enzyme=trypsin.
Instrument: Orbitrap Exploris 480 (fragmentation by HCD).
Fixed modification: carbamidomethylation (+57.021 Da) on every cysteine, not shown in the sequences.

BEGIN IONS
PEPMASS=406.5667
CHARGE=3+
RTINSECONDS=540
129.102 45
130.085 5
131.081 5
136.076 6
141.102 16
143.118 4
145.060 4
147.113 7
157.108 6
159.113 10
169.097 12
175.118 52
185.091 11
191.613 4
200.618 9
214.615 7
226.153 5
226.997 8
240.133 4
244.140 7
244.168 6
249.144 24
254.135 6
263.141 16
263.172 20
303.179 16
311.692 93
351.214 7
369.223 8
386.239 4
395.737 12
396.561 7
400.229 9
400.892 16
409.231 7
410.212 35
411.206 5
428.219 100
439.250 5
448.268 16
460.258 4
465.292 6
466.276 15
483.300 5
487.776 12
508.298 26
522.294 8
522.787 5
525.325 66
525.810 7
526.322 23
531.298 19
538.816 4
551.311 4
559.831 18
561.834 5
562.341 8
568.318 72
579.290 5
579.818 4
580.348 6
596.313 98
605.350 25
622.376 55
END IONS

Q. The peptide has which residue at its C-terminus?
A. R, arginine.

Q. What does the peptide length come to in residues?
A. Residue count: 11.

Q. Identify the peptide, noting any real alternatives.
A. RSPSPAPPPRR
Est. probability: 99%

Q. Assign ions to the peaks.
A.
int. PA-CO	141.102
y1-H2O	157.108
int. PA	169.097
y1	175.118
int. SP	185.091
b4²⁺	214.615
b2	244.140
b5-H2O²⁺	254.135
b5²⁺	263.141
y5-NH3²⁺	303.179
y5²⁺	311.692
int. PPR	351.214
y7²⁺	395.737
a4	400.229
precursor-NH3³⁺	400.892
b4-H2O	410.212
b4	428.219
y8²⁺	439.250
int. PPPR	448.268
y9²⁺	487.776
y4-NH3	508.298
b10²⁺	522.294
y10-NH3²⁺	522.787
y4	525.325
y10²⁺	531.298
a6	568.318
b6-NH3	579.290
b6	596.313
y5-NH3	605.350
y5	622.376

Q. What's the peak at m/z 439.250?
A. Assignment for m/z 439.250: y8²⁺, i.e. the last 8 residues (SPAPPPRR), charge 2+.

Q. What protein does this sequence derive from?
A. Serine/arginine repetitive matrix protein 1 (SRRM1, Q8IYB3), residues 559 to 569.

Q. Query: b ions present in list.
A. b2, b4, b5, b6 and b10.

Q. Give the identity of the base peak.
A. m/z 428.219: b4, the first 4 residues (RSPS), charge 1+.